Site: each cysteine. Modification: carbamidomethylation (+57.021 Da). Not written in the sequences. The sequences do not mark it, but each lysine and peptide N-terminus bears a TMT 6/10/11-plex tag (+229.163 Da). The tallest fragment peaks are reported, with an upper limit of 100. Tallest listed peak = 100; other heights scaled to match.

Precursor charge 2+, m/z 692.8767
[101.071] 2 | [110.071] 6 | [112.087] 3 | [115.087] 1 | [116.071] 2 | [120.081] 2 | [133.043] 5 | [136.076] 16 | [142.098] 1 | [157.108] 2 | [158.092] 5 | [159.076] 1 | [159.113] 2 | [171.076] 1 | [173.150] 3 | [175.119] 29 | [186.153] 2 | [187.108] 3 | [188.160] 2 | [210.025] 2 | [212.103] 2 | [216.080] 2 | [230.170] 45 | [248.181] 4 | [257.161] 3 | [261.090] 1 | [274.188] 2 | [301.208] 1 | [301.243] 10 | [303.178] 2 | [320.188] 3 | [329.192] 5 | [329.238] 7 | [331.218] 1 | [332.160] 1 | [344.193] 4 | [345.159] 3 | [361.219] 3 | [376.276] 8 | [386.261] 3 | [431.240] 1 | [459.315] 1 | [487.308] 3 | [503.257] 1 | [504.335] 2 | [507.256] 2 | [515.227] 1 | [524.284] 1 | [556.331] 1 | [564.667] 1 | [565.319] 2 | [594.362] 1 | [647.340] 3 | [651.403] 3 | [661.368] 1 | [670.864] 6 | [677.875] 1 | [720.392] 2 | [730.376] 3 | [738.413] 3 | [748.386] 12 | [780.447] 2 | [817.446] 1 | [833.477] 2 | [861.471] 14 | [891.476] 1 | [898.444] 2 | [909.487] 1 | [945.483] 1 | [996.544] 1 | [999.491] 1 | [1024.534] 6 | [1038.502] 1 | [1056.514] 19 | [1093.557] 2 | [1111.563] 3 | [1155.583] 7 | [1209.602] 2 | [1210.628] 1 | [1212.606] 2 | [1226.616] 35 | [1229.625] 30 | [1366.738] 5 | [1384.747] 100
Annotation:
175.119  y1
274.188  y2
361.219  y3
524.284  y4
738.413  y6
898.444  y7
999.491  y8
1056.514  y9
329.238  b1
386.261  b2
487.308  b3
647.340  b4
748.386  b5
861.471  b6
1024.534  b7
1111.563  b8
1210.628  b9
157.108  y1-H2O
158.092  y1-NH3
257.161  y2-NH3
344.193  y3-NH3
507.256  y4-NH3
1038.502  y9-H2O
730.376  b5-H2O
1093.557  b8-H2O
301.243  a1
459.315  a3
720.392  a5
833.477  a6
996.544  a7
1384.747  precursor
112.087  R-NH3 immonium
133.043  C(cam) immonium
136.076  Y immonium
230.170  intact tag
Peptide matches:
#1 VGTCTLYSVR, probability 99%
Mods: only the fixed ones
Chemical formula: C57[13C]4H102N15[15N]O18S
Monoisotopic mass: 1383.7383 Da
Source protein: Phospholipase D2 (PLD2, O14939)
Observed mass: 1383.739 Da

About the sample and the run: The biological source of the sample is Homo sapiens. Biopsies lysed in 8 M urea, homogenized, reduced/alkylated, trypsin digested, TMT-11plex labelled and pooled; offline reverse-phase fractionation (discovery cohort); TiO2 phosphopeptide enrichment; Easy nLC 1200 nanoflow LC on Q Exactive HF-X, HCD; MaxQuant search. The sample: material: esophageal biopsy; multiplexed: Barrett's esophagus, paired adjacent normal and non-Barrett's control biopsies. Digested with trypsin. Instrument: Q Exactive HF-X. These are deconvoluted peaks, so an ion of higher charge, the precursor included, can appear at its 1+ m/z.